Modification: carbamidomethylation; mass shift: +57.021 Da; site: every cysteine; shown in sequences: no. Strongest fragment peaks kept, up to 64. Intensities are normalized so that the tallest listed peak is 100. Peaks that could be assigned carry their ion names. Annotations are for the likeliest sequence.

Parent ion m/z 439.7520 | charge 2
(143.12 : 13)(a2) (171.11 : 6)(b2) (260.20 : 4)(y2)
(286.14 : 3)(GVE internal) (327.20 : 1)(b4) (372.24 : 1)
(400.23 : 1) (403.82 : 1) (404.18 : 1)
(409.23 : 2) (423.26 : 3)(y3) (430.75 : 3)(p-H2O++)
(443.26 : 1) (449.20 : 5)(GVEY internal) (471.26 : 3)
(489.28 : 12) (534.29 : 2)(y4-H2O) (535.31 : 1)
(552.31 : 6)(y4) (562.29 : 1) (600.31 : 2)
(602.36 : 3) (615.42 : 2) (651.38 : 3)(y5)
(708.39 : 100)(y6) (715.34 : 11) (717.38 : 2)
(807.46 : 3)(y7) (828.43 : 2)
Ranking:
  AVGVEYIK (0.99)
Formula: C41H67N9O12
Mass error: -1.7 ppm
Share of listed intensity explained: 76%
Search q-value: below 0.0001
Protein match: Choline dehydrogenase (CHDH, A0A0B8RT34)
Measured neutral mass: 877.489 Da

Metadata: The biological material was derived from Sus scrofa domesticus. Experimental condition: material: spermatozoa. Enzyme used for proteolysis: trypsin. Source instrument: TripleTOF 5600.